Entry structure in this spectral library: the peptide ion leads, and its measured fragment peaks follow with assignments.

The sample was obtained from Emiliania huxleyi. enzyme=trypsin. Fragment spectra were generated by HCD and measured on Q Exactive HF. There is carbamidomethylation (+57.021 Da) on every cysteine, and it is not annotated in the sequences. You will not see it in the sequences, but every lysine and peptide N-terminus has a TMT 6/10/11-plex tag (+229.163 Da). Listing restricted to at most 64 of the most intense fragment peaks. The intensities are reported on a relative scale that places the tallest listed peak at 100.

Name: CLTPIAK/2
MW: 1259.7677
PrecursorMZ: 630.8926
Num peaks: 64
110.072 2
120.081 2
136.076 8
158.093 2
173.092 14
173.150 9
175.119 6
175.157 2
176.160 6
183.149 3
186.153 7
188.160 8
229.167 2
230.170 100 whole tag
233.096 2
247.197 2
248.181 5
273.212 4
287.192 6
293.113 2
299.192 3
301.208 5
301.244 2
315.260 15
329.239 2
336.156 2
343.255 25
345.198 2
358.229 2
359.250 2 y1-NH3
362.206 14 a1
372.281 3
376.276 26 y1
389.197 2
390.201 27 b1
400.276 2
412.276 2
414.292 5
414.328 3
429.266 2
442.323 12
447.313 17 y2
473.328 2
475.290 7 a2
485.329 2
501.324 2
503.285 13 b2
503.331 2
506.318 4
523.345 3
541.392 3
560.307 5
576.338 3 a3
580.367 2
586.322 2 b3-H2O
604.333 12 b3
634.377 9
657.450 19 y4
758.498 3 y5
814.471 2 b5
862.488 3
871.579 2 y6
1103.643 2
1106.657 2
Estimated probability: 95%

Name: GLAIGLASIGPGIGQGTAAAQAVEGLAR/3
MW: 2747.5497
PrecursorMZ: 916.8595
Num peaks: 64
120.081 6
136.076 5
141.066 6
143.118 18 int. IG-CO
155.082 50 int. GP
158.093 10 y1-NH3
169.061 6
171.113 9 int. IG
172.108 7 int. AQ-CO
173.092 9 int. TA
173.129 6
175.119 32 y1
197.129 5
200.103 5 int. AQ
212.103 37 int. GPG
229.130 8 y2-NH3
230.114 5 int. GTA
230.171 29 whole tag
240.171 17
246.156 27 y2
254.150 9
266.150 5
268.166 9 int. IGP
269.125 6
279.182 14
280.166 5
287.192 15 b1
297.192 30
311.172 5
321.213 12
323.136 5
325.187 14 int. IGPG
372.282 14 a2
376.276 12
377.755 13
399.236 5 y4-NH3
400.276 30 b2
413.274 8
416.262 52 y4
443.319 7 a3
447.785 8
453.246 6 int. PGIGQ
471.314 59 b3
527.280 5
545.305 17 y5
556.403 7 a4
584.398 40 b4
609.875 10
640.416 5
641.419 100 b5
644.373 11 y6
715.411 14 y7
726.509 10 a6
754.503 32 b6
825.541 24 b7
843.470 7 y8
894.562 41 b8-H2O
912.572 23 b8
914.507 18 y9
985.544 16 y10
1007.647 16 b9-H2O
1056.582 8 y11
1082.679 10 b10
1214.652 5 y13
Estimated probability: 99%